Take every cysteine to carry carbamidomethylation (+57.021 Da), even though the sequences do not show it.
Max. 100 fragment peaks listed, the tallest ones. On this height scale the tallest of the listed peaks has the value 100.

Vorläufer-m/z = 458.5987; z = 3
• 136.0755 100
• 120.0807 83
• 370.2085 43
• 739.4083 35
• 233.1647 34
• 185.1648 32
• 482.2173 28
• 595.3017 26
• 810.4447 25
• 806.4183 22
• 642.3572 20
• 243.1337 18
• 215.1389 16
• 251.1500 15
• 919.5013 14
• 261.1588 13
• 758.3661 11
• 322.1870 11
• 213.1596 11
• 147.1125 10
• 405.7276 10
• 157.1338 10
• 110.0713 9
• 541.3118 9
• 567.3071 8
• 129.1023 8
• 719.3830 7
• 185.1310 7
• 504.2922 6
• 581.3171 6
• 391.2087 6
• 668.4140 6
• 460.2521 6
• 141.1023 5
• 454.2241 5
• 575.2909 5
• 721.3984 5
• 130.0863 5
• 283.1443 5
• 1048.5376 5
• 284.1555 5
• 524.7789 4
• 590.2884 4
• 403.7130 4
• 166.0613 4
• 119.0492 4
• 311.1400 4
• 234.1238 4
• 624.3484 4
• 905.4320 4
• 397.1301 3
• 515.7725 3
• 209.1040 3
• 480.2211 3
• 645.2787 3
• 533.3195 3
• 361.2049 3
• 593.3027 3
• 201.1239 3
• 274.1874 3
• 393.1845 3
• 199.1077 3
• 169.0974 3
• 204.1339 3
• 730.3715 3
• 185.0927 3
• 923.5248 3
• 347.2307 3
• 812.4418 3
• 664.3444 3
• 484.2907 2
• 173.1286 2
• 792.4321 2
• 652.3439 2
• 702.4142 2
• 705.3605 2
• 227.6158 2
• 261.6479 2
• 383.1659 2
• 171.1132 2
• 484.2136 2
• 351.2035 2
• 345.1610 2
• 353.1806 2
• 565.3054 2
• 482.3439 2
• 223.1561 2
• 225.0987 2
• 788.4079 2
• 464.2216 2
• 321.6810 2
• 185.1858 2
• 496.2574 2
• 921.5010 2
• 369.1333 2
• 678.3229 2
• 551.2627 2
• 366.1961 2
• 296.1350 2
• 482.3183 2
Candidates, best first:
* LVLELSGEMVRK: 99%
Modifications: none; Precursor mass error: -0.4 ppm; Explained intensity: 17%; Protein match: NADH dehydrogenase [ubiquinone] iron-sulfur protein 2, mitochondrial (Ndufs2, Q91WD5); Position in protein: 97-108; Order not shown by the fragments: L1-V2, G7-E8, M9-R11
Peaks accounted for: y1-H2O = 129.10; y1-NH3 = 130.09; y1 = 147.11; a2 = 185.16; b2 = 213.16; y7^2 = 403.71; y8^2 = 460.25; y9-H2O^2 = 515.77; y9^2 = 524.78; y4 = 533.32; y10^2 = 581.32; y6 = 719.38; y7-H2O = 788.41; y7 = 806.42; y8 = 919.50; y9 = 1048.54
Likely co-fragmented peptide: IHACLYFIAPTGHSLK (4+), giving b2 = 251.15; b3 = 322.19; y3 = 347.23; b4 = 482.22; y5 = 541.31; b5 = 595.30; y6 = 642.36; y7 = 739.41; b6 = 758.37; y8 = 810.44; b7 = 905.43; y9 = 923.52

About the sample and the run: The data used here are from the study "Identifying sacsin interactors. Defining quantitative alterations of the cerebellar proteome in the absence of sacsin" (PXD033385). Species in the dataset: Homo sapiens and Mus musculus. The sample: strain: C57BL/6; material: cerebellum; genotype: wild type; extract: whole tissue lysate (8 M urea); method: Orbitrap Exploris 480. Proteolytic enzyme: trypsin. Fragmented by HCD.